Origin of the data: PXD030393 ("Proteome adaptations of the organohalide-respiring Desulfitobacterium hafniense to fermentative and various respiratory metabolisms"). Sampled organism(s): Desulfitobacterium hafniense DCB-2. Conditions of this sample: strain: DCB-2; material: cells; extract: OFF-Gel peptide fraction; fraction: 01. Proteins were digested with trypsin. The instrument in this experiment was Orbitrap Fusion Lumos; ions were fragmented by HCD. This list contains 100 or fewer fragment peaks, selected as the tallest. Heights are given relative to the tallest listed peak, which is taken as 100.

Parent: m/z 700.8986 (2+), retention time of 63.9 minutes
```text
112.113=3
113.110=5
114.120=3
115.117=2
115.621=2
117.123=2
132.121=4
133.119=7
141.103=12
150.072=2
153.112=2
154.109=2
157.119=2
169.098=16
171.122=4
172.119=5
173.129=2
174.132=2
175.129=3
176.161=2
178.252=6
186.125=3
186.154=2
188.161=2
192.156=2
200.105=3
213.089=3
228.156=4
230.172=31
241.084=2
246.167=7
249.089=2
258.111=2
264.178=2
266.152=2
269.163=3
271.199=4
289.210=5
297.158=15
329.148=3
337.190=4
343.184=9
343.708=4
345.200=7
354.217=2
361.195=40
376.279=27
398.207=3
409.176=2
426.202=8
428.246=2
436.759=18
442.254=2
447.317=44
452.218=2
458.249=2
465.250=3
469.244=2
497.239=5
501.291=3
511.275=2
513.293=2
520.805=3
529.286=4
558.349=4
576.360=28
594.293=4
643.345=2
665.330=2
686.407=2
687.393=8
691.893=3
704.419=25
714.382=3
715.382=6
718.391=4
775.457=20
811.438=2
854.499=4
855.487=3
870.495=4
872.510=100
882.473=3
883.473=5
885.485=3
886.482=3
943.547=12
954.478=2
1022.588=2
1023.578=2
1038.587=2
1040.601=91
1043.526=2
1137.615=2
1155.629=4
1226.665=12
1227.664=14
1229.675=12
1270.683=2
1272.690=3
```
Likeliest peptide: unidentified